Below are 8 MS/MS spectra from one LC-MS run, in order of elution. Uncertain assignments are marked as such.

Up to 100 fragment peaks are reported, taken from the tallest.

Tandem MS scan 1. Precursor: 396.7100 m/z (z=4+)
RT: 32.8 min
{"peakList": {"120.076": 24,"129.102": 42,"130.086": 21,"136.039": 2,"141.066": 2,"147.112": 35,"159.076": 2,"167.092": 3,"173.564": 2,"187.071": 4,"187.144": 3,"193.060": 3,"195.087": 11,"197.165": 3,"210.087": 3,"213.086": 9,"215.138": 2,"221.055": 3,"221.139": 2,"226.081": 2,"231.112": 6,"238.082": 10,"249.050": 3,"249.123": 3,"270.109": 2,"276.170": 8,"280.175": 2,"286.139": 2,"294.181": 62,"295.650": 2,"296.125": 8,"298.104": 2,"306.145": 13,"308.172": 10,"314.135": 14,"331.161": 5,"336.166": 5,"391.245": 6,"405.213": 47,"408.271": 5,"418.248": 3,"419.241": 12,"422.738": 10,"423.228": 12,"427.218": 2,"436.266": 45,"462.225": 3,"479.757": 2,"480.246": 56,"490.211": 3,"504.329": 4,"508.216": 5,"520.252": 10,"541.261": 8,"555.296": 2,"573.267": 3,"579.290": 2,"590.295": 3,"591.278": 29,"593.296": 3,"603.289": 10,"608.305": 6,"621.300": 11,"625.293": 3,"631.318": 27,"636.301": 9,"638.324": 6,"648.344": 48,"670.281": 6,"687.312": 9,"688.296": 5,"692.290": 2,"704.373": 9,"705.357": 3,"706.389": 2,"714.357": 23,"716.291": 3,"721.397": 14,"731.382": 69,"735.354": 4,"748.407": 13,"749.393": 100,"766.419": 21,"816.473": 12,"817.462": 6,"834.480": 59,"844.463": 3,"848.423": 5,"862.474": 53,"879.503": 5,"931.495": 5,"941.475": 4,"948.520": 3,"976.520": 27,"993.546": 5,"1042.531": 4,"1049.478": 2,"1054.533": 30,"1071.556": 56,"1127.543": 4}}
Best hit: KLGHPDTLNQGEFK 99%
Assigned peaks:
y(1)	147.11
y(2)	294.18
y(3)	423.23
y(4)	480.25
y(5)	608.31
b(4)	436.27
b(6)	648.34
b(7)	749.39
b(8)	862.47
b(9)	976.52
y(1)-H2O	129.10
y(1)-NH3	130.09
y(2)-H2O	276.17
y(3)-H2O	405.21
y(5)-H2O	590.30
y(5)-NH3	591.28
y(5)-H2O 2+	295.65
b(4)-NH3	419.24
b(6)-NH3	631.32
b(7)-H2O	731.38
b(8)-H2O	844.46
b(8)-H2O 2+	422.74
b(9)-H2O 2+	479.76
a(4)	408.27
a(7)	721.40
a(8)	834.48
a(9)	948.52
int(GE-CO)	159.08
int(GH-CO)	167.09
int(GE)	187.07
int(TL-CO)	187.14
int(GH)	195.09
int(PD)	213.09
int(TL)	215.14
int(PDT-H2O)	296.13
int(LGH)	308.17
int(PDT)	314.14
int(PDTL)	427.22
int(PDTLN)	541.26

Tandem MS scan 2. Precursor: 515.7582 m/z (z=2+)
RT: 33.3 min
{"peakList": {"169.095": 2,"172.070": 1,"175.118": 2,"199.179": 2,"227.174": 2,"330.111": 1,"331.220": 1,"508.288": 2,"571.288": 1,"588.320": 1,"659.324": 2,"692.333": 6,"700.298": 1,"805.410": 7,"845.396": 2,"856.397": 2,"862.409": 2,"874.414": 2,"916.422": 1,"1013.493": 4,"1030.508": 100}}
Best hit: PAC[+58.0055]IAGERR 90%
Assigned peaks:
y(1)	175.12
y(2)	331.22
y(5)	588.32
y(7)	862.41
b(2)	169.10
b(3)	330.11
b(7)	700.30
b(8)	856.40
y(5)-NH3	571.29
y(7)-NH3	845.40
y(8)-NH3	916.42
p	1030.51

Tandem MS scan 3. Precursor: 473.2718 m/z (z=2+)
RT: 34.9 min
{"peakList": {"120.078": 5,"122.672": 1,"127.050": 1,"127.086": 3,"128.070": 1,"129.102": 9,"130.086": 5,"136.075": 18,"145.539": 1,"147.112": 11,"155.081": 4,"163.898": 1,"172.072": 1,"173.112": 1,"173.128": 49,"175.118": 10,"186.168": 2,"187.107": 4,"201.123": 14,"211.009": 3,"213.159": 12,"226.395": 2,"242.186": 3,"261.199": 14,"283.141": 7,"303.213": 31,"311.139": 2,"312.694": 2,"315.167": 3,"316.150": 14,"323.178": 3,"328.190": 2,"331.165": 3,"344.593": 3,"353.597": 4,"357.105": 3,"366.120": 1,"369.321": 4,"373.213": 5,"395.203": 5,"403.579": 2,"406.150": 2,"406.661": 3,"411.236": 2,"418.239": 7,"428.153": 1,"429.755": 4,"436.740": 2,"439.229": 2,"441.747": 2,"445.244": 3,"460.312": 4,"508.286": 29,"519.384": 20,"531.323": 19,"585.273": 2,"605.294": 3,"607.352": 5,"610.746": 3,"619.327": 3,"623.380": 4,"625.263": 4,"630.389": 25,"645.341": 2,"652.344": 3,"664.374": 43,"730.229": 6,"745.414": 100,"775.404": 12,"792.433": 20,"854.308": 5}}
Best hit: SLDVLDKR 99%
Assigned peaks:
y(1)	175.12
y(2)	303.21
y(3)	418.24
y(4)	531.32
y(5)	630.39
y(6)	745.41
y(6) 2+	373.21
y(7) 2+	429.76
b(2)	201.12
b(3)	316.15
a(2)	173.13
int(VL)	213.16

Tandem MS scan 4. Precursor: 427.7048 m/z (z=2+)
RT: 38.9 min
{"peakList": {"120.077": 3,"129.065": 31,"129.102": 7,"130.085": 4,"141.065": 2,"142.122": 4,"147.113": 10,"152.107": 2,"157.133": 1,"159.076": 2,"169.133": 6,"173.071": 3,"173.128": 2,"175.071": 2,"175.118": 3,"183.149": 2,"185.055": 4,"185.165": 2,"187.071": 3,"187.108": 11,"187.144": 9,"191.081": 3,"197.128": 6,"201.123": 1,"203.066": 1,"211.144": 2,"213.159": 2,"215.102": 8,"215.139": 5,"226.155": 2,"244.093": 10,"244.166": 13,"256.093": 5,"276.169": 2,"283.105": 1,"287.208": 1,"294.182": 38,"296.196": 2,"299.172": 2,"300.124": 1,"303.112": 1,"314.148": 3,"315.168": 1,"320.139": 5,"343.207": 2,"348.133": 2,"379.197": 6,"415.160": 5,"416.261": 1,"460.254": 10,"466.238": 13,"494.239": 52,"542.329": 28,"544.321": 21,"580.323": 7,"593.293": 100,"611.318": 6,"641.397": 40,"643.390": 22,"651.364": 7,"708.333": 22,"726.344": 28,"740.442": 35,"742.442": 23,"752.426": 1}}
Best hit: GADVW[+31.9898]FK 90%
Assigned peaks:
y(1)	147.11
y(2)	294.18
y(4)	611.32
y(5)	726.34
b(2)	129.07
b(3)	244.09
y(1)-H2O	129.10
y(1)-NH3	130.09
y(2)-H2O	276.17
y(3)-H2O	494.24
y(5)-H2O	708.33

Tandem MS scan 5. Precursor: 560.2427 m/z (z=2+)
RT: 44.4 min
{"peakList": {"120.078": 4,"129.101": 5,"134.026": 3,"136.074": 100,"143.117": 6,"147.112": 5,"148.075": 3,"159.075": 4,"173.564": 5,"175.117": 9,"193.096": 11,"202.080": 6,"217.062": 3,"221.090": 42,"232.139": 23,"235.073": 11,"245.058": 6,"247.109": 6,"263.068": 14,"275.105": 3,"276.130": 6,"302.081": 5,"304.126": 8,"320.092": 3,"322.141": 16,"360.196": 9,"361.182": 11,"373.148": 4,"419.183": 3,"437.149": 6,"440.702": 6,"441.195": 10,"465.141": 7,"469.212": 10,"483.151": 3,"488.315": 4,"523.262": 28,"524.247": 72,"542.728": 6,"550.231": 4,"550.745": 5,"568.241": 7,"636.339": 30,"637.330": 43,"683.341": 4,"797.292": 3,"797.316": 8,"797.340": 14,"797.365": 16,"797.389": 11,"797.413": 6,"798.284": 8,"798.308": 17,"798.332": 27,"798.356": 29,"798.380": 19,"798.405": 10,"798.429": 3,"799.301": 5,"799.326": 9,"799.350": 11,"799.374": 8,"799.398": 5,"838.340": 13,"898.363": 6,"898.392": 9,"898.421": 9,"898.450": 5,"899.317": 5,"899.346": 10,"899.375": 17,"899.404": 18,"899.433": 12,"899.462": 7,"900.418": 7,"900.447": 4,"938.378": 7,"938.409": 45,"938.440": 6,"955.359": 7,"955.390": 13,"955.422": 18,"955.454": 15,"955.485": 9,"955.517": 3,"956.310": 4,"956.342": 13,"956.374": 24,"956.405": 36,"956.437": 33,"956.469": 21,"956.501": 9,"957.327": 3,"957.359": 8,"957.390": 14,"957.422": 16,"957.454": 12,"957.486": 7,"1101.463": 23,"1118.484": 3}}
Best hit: YGTC[+58.0055]IYQ[+0.9840]GR 90%
Assigned peaks:
y(1)	175.12
y(2)	232.14
y(3)	361.18
y(4)	524.25
y(5)	637.33
y(6)	798.36
y(7)	899.40
y(8)	956.41
b(2)	221.09
b(3)	322.14
b(4)	483.15
y(7)-H2O 2+	441.20
y(8)-H2O	938.41
b(3)-H2O	304.13
b(4)-H2O	465.14
a(2)	193.10
int(GTC[+58.0055]-H2O)	302.08
int(GTC[+58.0055])	320.09
immonium Y	136.07

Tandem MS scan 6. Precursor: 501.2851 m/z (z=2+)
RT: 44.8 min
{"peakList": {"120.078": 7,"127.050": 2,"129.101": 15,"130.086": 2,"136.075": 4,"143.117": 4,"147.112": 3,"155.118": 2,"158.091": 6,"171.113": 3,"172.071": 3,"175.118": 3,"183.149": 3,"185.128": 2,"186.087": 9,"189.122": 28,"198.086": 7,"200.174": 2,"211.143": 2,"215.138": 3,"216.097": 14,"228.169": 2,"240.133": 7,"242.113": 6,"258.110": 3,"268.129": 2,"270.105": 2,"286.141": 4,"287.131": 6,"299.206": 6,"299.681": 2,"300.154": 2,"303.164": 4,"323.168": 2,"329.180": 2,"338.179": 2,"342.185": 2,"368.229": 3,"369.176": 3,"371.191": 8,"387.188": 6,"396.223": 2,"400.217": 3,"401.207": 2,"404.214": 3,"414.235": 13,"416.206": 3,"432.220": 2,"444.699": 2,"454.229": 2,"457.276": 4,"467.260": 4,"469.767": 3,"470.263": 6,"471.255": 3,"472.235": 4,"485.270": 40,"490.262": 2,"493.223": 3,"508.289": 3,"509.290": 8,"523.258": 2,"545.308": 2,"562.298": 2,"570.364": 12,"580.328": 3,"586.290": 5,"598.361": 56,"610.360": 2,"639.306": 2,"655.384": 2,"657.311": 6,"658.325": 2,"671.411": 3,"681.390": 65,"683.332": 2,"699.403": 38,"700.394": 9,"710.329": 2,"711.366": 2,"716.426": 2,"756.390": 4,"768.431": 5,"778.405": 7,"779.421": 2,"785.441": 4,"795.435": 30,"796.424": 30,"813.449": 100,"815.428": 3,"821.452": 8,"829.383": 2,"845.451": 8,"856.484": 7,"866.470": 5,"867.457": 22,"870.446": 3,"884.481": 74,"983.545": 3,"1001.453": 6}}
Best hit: KVADALTNAV 99%
Assigned peaks:
y(2)	189.12
y(3)	303.16
y(4)	404.21
b(2)	228.17
b(3)	299.21
b(4)	414.24
b(5)	485.27
b(6)	598.36
b(6) 2+	299.68
b(7)	699.40
b(8)	813.45
b(9)	884.48
y(2)-H2O	171.11
y(3)-NH3	286.14
y(4)-NH3	387.19
y(8)-H2O	756.39
b(2)-NH3	211.14
b(4)-H2O	396.22
b(5)-H2O	467.26
b(7)-H2O	681.39
b(8)-H2O	795.44
b(8)-NH3	796.42
b(9)-H2O	866.47
b(9)-NH3	867.46
a(2)	200.17
a(5)	457.28
a(6)	570.36
a(7)	671.41
a(9)	856.48
int(NA-CO)	158.09
int(AL)	185.13
int(NA)	186.09
int(TN-H2O)	198.09
int(LT)	215.14
int(TN)	216.10
int(ADA)	258.11
int(DAL)	300.15
int(LTN)	329.18
int(ADAL)	371.19
int(ALTN)	400.22

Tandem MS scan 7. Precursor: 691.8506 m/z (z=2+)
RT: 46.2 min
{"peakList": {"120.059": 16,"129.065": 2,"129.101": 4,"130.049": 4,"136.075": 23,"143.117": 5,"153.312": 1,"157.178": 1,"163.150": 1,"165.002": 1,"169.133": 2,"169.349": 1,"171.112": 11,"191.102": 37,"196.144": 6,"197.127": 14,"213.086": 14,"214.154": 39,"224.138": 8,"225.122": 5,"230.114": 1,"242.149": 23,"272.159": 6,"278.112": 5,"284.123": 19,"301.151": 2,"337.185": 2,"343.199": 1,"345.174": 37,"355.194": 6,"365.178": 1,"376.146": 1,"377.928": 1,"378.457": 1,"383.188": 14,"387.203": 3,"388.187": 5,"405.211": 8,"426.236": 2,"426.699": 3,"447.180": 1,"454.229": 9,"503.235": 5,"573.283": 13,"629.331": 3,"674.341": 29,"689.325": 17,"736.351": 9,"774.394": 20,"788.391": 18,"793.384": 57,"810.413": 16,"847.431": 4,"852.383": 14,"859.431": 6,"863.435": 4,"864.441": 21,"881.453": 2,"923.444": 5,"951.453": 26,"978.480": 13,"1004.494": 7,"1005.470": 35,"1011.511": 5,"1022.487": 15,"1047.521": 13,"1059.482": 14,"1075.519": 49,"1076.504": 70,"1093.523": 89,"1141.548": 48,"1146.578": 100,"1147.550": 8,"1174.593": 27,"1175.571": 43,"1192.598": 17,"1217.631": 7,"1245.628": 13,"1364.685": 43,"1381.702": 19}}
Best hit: QLYNKYPDAVAT 99%
Assigned peaks:
y(2)	191.10
y(6)	573.28
y(7)	736.35
y(8)	864.44
y(9)	978.48
y(10)	1141.55
b(2)	242.15
b(3)	405.21
b(6)	810.41
b(7) 2+	454.23
b(8)	1022.49
b(9)	1093.52
b(10)	1192.60
y(3)-H2O	272.16
y(4)-H2O	343.20
b(2)-H2O	224.14
b(2)-NH3	225.12
b(3)-H2O	387.20
b(3)-NH3	388.19
b(5)-H2O	629.33
b(6)-NH3	793.38
b(8)-NH3	1005.47
b(8)-NH3 2+	503.24
b(9)-H2O	1075.52
b(9)-NH3	1076.50
b(10)-H2O	1174.59
b(10)-NH3	1175.57
b(11)-H2O	1245.63
a(2)	214.15
int(AV-CO)	143.12
int(AV)	171.11
int(PD)	213.09
int(YN)	278.11
int(PDA)	284.12
int(YPD)	376.15
int(PDAV)	383.19
immonium Y	136.08

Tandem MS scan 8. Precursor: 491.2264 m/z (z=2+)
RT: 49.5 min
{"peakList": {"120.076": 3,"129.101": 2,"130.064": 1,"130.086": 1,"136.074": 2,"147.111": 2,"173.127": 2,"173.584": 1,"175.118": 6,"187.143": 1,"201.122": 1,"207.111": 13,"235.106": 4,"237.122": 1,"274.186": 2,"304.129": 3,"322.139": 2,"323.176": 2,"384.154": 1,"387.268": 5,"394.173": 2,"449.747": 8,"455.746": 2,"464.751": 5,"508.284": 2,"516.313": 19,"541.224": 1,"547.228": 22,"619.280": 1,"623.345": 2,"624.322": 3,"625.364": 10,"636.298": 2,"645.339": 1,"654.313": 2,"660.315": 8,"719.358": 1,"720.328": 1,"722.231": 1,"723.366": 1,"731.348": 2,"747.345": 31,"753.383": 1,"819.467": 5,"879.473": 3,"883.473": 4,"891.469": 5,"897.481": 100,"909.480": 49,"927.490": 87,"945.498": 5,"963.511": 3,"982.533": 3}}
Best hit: SFSLGPC[+58.0055]GR 55%
Assigned peaks:
y(1)	175.12
y(5)	547.23
y(6)	660.32
y(7)	747.35
b(2)	235.11
b(3)	322.14
b(3)-H2O	304.13
a(2)	207.11

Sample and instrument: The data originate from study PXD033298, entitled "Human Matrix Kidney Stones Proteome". Sample origin: Homo sapiens. Recorded for this sample: material: kidney matrix stone; clinical group: nephrolithiasis; extract: guanidine HCl/EDTA protein extract, tryptic digest. Protease: trypsin. Instrument | Orbitrap Fusion.